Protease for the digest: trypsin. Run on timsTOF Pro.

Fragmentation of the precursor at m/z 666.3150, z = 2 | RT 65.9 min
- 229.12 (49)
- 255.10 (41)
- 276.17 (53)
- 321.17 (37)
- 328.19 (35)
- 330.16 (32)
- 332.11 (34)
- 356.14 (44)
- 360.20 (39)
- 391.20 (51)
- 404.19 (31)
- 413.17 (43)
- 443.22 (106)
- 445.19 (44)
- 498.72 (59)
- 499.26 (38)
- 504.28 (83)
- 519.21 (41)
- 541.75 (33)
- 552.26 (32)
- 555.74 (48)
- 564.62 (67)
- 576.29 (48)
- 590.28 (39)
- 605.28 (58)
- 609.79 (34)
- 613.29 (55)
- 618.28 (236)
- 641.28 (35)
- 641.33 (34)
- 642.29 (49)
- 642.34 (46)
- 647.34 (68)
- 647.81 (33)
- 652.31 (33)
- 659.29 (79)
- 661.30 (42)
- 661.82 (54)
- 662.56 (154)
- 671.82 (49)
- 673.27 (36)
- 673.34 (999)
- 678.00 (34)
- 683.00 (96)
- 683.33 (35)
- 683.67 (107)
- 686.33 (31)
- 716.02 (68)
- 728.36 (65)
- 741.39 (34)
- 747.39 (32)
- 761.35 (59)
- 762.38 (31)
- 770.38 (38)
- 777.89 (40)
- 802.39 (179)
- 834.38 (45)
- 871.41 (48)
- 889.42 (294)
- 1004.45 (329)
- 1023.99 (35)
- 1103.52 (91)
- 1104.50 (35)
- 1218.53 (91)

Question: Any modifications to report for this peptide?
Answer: No reportable modification.

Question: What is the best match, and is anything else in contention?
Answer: LDVDSEPWNTR
Match probability: 99%

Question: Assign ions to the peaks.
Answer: 229.12 (b2); 276.17 (y2); 328.19 (b3); 332.11 (int(DSE)); 443.22 (b4); 552.26 (y9++); 576.29 (y4); 641.28 (b6-H2O); 659.29 (b6); 673.34 (y5); 802.39 (y6); 871.41 (y7-H2O); 889.42 (y7); 1004.45 (y8); 1103.52 (y9); 1218.53 (y10)

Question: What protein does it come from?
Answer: Pyruvate kinase (JYZ213_LOCUS13783, A0A814DXF2, Adineta steineri), residues 41 to 51; the same sequence is also encoded elsewhere (other genes: 6).

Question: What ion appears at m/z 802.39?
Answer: m/z 802.39 is due to y6, that is, the last 6 residues (EPWNTR), charge 1+.